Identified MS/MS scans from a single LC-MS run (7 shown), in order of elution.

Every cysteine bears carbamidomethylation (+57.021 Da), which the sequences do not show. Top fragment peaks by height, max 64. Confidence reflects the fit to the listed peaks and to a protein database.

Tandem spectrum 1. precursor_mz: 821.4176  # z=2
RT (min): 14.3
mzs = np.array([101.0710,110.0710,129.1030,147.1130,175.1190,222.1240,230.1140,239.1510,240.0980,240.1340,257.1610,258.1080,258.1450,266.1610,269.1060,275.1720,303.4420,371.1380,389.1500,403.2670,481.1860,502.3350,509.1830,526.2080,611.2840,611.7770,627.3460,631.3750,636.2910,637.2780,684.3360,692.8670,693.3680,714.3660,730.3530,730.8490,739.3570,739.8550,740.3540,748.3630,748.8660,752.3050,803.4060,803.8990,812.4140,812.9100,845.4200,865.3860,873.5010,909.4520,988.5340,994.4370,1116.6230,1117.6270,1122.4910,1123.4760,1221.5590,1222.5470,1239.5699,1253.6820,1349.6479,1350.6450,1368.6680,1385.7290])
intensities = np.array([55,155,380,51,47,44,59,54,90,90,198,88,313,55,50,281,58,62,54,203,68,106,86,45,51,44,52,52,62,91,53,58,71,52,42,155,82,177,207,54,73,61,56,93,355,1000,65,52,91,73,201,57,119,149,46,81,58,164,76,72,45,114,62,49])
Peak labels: 812.91 p-17^2+ | 129.10 y_1-18 | 812.41 p-18^2+ | 258.15 y_2-17 | 275.17 y_2 | 740.35 b_12-17^2+ iso1 | 403.27 y_3 | 988.53 y_8 | 257.16 y_2-18 | 739.86 b_12-17^2+ | 1222.55 b_10-17 | 110.07 immonium H | 1117.63 y_9 iso1 | 1116.62 y_9 | 1350.65 b_11-17 | 502.34 y_4 | 637.28 b_5-17 | 873.50 y_7 | 240.10 b_2-18 | 258.11 b_2 | 509.18 b_4-17 | 739.36 b_12-18^2+ | 1123.48 b_9-17 | 1239.57 b_10 | 748.87 y_12-17^2+ | 1253.68 y_10 | 693.37 y_11^2+ iso1 | 636.29 b_5-18 | 371.14 b_3-18 | 752.31 b_6-17 | 230.11 a_2 | 1221.56 b_10-18 | 692.87 y_11^2+ | 994.44 b_8-17 | 101.07 a_1 | 266.16 internal HK | 748.36 b_12^2+ | 389.15 b_3 | 684.34 b_11^2+ | 631.38 y_5 | 627.35 y_10^2+ | 865.39 b_7-17 | 147.11 y_1 | 611.28 b_10-18^2+ | 269.11 internal MH | 1122.49 b_9-18 | 526.21 b_4 | 1349.65 b_11-18 | 611.78 b_10-17^2+
Proposed sequence: QEMHKDLEEVKQK, probability 0.99
Formula: C69H116N20O24S | Backbone bonds with an ion: 10 of 12 | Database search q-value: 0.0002 | Taxon: Bos taurus

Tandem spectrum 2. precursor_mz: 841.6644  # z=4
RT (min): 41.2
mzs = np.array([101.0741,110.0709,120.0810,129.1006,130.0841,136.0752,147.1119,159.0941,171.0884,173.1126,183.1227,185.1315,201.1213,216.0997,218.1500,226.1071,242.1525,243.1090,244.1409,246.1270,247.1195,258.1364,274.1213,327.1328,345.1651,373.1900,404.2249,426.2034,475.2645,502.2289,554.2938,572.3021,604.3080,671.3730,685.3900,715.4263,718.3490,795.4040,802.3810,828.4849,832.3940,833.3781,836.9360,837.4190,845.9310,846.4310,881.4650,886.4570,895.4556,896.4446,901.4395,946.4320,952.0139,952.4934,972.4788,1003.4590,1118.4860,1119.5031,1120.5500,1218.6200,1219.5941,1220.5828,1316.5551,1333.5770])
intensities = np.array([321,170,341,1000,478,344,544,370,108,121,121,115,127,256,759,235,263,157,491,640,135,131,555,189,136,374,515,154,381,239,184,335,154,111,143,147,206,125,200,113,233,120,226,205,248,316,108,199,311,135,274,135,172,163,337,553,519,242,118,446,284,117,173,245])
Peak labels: 129.10 y_1-18 | 218.15 y_2 | 246.13 a_2 | 274.12 b_2 | 1003.46 y_9 | 147.11 y_1 | 1118.49 y_10 | 404.22 y_3 | 130.08 y_1-17 | 1218.62 b_11 | 475.26 y_4 | 373.19 b_3 | 159.09 immonium W | 120.08 immonium F | 972.48 b_9 | 846.43 b_15^2+ iso1 | 895.46 b_16^2+ | 901.44 b_8 | 216.10 internal NT | 845.93 b_15^2+ | 1333.58 y_12 | 502.23 b_4 | 832.39 y_7 | 718.35 y_6 | 802.38 b_7 | 886.46 b_16-18^2+ | 1316.56 y_12-17 | 952.01 b_17^2+ | 243.11 internal QN | 604.31 y_5 | 946.43 y_8 | 201.12 y_2-17 | 795.40 b_14^2+
Proposed sequence: CLVEKGDVAFVKDQTVIQNTDGNNNEAWAK, probability 0.99
Formula: C144H227N41O50S | Backbone bonds with an ion: 22 of 29 | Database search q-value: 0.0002 | Taxon: Bos taurus

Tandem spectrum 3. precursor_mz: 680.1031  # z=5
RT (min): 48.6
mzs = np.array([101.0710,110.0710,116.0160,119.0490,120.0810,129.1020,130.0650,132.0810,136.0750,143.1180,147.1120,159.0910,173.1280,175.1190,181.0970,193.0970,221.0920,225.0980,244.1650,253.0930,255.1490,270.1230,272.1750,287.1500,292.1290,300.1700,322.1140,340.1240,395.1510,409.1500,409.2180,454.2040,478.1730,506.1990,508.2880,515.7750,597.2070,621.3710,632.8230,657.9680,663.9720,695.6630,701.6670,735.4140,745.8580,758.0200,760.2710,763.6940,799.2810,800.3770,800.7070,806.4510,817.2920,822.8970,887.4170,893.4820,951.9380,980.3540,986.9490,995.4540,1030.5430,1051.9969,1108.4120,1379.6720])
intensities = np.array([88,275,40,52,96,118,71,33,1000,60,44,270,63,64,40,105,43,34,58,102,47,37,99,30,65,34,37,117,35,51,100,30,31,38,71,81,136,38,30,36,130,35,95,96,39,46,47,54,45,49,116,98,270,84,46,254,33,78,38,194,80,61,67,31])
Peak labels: 136.08 immonium Y | 110.07 immonium H | 159.09 immonium W | 817.29 b_7 | 893.48 y_8 | 995.45 y_17^2+ | 597.21 b_5 | 663.97 y_17^3+ | 340.12 b_3 | 193.10 internal YG-28 | 253.09 b_2 | 409.22 y_3 | 272.18 internal WL-28 | 806.45 y_7 | 735.41 y_6 | 120.08 immonium F | 701.67 y_18^3+ | 101.07 immonium Q | 822.90 y_14^2+ | 515.78 y_9^2+ | 1030.54 y_9 | 980.35 b_8 | 508.29 y_4 | 1108.41 b_9 | 292.13 internal YQ | 175.12 y_1 | 1052.00 y_18^2+ | 763.69 y_19^3+ | 409.15 b_7^2+ | 760.27 b_6 | 887.42 y_15^2+ | 799.28 b_7-18 | 221.09 internal YG | 745.86 y_13-17^2+ | 621.37 y_5 | 986.95 y_17-17^2+ | 322.11 b_3-18 | 225.10 a_2 | 300.17 internal WL | 951.94 y_16^2+ | 478.17 internal PCYG | 1379.67 y_12 | 632.82 y_11^2+
Proposed sequence: DHSPCYGYQWLSEEHQDAYHSANLVFSR, probability 0.99
Formula: C150H206N42O48S | Backbone bonds with an ion: 22 of 27 | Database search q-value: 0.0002 | Taxon: Bos taurus

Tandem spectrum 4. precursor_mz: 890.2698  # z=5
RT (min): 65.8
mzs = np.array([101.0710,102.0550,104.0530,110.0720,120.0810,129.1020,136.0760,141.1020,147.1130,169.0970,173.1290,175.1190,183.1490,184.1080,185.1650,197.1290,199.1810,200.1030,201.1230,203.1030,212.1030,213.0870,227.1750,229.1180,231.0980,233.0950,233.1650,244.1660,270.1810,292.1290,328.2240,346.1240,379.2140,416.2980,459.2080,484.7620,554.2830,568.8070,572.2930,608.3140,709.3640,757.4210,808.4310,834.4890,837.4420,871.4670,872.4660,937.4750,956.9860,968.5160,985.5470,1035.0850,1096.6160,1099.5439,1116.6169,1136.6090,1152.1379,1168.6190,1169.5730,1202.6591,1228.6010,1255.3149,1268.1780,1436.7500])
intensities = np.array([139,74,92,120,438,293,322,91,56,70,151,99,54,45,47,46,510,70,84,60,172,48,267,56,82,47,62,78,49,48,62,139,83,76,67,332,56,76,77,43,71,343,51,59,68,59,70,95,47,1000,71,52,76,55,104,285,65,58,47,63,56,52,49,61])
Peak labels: 968.52 y_8 | 199.18 a_2 | 757.42 y_6 | 484.76 y_8^2+ | 136.08 immonium Y | 1136.61 y_10 | 227.18 b_2 | 212.10 internal PN | 173.13 internal VT-28 | 101.07 immonium Q | 346.12 internal TED | 110.07 immonium H | 1116.62 y_20^2+ | 175.12 y_1 | 104.05 immonium M | 141.10 internal AP-28 | 201.12 internal VT | 379.21 y_6^2+ | 231.10 internal TE | 572.29 b_5 | 416.30 y_3 | 568.81 y_10^2+ | 102.06 immonium E | 985.55 y_18^2+ | 872.47 y_16^2+ | 169.10 internal AP | 200.10 internal AQ | 459.21 internal LTED | 1152.14 y_21^2+ | 1202.66 y_22^2+ | 328.22 b_3 | 1436.75 y_13 | 203.10 internal TE-28 | 871.47 y_7 | 554.28 b_5-18 | 229.12 internal DI | 1099.54 b_20-18^2+ | 1035.09 y_19^2+ | 1268.18 y_23^2+ | 213.09 internal TE-18 | 292.13 internal YQ | 233.10 internal MT | 956.99 b_17^2+ | 184.11 internal PN-28
Proposed sequence: LLTEDIYQPRAPSAEVEMTAYVILAHVTAQPAPNPEDLKR, probability 0.90
Formula: C198H316N52O62S | Backbone bonds with an ion: 17 of 39 | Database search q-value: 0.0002 | Taxon: Bos taurus

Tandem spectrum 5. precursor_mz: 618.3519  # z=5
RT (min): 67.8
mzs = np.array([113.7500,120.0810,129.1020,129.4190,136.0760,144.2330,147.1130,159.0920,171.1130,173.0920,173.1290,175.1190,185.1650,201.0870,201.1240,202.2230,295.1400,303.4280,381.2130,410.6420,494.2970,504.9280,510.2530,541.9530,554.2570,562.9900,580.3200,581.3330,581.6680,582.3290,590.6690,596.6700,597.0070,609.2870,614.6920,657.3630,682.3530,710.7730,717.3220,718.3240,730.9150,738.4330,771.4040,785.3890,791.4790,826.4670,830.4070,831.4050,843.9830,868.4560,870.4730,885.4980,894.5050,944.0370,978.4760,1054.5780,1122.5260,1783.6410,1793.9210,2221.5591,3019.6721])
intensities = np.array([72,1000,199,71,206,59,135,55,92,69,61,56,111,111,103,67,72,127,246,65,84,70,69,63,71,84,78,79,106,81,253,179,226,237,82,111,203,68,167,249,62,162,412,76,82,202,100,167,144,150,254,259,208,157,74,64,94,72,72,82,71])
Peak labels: 120.08 immonium F | 771.40 y_6 | 885.50 b_17-18^2+ | 870.47 y_7 | 381.21 y_3 | 597.01 b_17^3+ iso1 | 894.51 b_17^2+ | 136.08 immonium Y | 129.10 y_1-18 | 596.67 b_17^3+ | 738.43 b_14^2+ | 944.04 b_18^2+ | 843.98 b_16^2+ | 147.11 y_1 | 657.36 y_5 | 201.12 internal TV | 494.30 y_4 | 562.99 b_16^3+ | 580.32 b_6 | 173.13 internal TV-28
Proposed sequence: GSHGKIVELVKVLDPNTVFALVNYISFK, probability 0.90
Formula: C145H231N35O39 | Backbone bonds with an ion: 11 of 27 | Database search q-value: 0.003 | Taxon: Bos taurus

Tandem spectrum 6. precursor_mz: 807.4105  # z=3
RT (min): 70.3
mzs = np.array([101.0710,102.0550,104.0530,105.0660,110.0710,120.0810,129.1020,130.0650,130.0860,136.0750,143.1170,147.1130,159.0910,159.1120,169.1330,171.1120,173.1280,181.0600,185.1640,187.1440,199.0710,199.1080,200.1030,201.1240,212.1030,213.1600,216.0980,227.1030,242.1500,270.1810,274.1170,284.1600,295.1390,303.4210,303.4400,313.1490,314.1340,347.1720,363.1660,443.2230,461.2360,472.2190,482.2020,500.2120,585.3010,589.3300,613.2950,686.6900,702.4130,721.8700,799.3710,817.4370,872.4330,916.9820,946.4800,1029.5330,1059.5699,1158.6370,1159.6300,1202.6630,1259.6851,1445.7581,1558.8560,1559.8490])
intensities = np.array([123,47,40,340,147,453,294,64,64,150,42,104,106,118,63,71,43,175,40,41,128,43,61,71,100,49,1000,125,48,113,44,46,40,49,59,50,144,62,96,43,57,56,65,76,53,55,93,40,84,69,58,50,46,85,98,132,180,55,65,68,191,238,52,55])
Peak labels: 216.10 b_2 | 120.08 immonium F | 129.10 y_1-18 | 1445.76 y_12 | 1259.69 y_11 | 1059.57 y_9 | 314.13 internal PES | 1029.53 y_17^2+ | 199.07 b_2-17 | 227.10 internal PE | 101.07 immonium Q | 159.09 immonium W | 147.11 y_1 | 946.48 y_8 | 363.17 b_3 | 613.30 internal PESWL | 702.41 y_6 | 500.21 internal PESW | 201.12 internal TV | 130.09 y_1-17 | 200.10 internal QA | 461.24 y_4 | 1559.85 y_13 iso1 | 589.33 y_5 | 1158.64 y_10 | 1558.86 y_13 | 817.44 y_7 | 213.16 internal VI | 102.06 immonium E | 274.12 internal SW | 199.11 internal PE-28 | 173.13 internal TV-28 | 443.22 y_4-18 | 185.16 internal VI-28 | 686.69 y_17^3+
Proposed sequence: SQFPESWLWTVIEDLKQADK, probability 0.99
Formula: C112H166N26O34 | Backbone bonds with an ion: 13 of 19 | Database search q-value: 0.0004 | Taxon: Bos taurus

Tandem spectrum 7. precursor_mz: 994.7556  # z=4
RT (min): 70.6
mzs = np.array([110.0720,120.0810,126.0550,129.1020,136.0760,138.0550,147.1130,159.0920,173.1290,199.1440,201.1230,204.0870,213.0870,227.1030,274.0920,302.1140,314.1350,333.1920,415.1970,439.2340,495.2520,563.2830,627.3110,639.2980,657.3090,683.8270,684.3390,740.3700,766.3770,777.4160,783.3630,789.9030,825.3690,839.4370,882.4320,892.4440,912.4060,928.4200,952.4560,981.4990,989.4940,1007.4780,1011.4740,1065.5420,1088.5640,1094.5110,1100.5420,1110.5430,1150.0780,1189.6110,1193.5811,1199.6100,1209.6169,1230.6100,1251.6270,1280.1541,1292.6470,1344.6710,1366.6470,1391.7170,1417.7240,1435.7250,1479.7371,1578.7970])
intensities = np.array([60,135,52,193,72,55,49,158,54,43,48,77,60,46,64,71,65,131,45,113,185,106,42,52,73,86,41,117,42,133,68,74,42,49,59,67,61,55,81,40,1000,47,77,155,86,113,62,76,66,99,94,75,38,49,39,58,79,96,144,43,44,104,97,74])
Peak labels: 989.49 y_8 | 129.10 y_1-18 | 495.25 y_8^2+ | 159.09 immonium W | 1065.54 b_8 | 1366.65 b_10 | 120.08 immonium F | 777.42 y_6 | 333.19 y_2 | 740.37 b_11^2+ | 439.23 b_3 | 563.28 y_4 | 1435.73 b_25-18^2+ | 1189.61 y_10 | 1479.74 b_11 | 1344.67 b_23^2+ | 683.83 b_10^2+ | 1088.56 y_9 | 952.46 b_7 | 1199.61 y_22^2+ | 789.90 b_12^2+ | 1578.80 b_12 | 657.31 internal PDTITE | 136.08 immonium Y | 302.11 internal WD | 892.44 y_7 | 1150.08 y_21^2+ | 314.14 internal PDT | 1100.54 y_20^2+ | 213.09 internal PD | 110.07 immonium H | 1280.15 b_22^2+ | 173.13 internal VT-28 | 147.11 y_1 | 1230.61 b_21^2+ | 839.44 b_13^2+ | 201.12 internal VT | 227.10 internal PE | 415.20 internal IWD | 1417.72 y_12 | 199.14 internal VV | 766.38 b_6 | 627.31 internal PETWI | 1251.63 b_9
Proposed sequence: KYFPETWIWDLVVVSSSGVHEVEVTVPDTITEWK, probability 0.99
Formula: C187H275N41O55 | Backbone bonds with an ion: 21 of 33 | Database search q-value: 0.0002 | Taxon: Bos taurus

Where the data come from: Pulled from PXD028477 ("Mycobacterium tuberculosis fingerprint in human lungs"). The study's record names Homo sapiens and Mycobacterium tuberculosis H37Rv. Digested with trypsin. Acquisition was done on Q Exactive HF-X.